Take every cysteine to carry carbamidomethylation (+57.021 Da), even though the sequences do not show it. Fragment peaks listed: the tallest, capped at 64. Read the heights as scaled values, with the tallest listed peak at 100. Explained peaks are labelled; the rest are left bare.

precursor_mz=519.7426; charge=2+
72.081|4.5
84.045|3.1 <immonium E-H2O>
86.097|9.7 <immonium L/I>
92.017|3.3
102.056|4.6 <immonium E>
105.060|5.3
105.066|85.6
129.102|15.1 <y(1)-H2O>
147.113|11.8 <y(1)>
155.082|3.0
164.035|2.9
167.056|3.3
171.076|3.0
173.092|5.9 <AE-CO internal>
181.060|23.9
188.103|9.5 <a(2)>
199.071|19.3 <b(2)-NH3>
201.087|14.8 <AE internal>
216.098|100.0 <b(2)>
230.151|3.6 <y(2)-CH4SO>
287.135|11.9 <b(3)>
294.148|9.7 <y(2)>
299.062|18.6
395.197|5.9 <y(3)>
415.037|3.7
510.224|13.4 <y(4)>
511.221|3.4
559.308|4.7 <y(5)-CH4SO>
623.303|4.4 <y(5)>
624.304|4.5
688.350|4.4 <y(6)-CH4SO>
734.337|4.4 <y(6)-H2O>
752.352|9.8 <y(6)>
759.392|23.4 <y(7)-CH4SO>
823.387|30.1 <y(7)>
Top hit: SQAEIDTM[Oxidation]K [very high, 99%]
Elemental formula: C41H71N11O18S | Calculated mass: 1037.4699 Da | Explained intensity: 66% | Cleavages seen: 7 of 8 | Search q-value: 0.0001 | Order taken from the database: S1-Q2

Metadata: The sample: organism: Thalassiosira pseudonana; strain: CCMP1335; material: whole cells; treatment: zinc added (no cobalt); time: log phase; medium: EDTA-buffered trace metal seawater medium. Proteins were subjected to digestion with trypsin. Spectra from Q Exactive.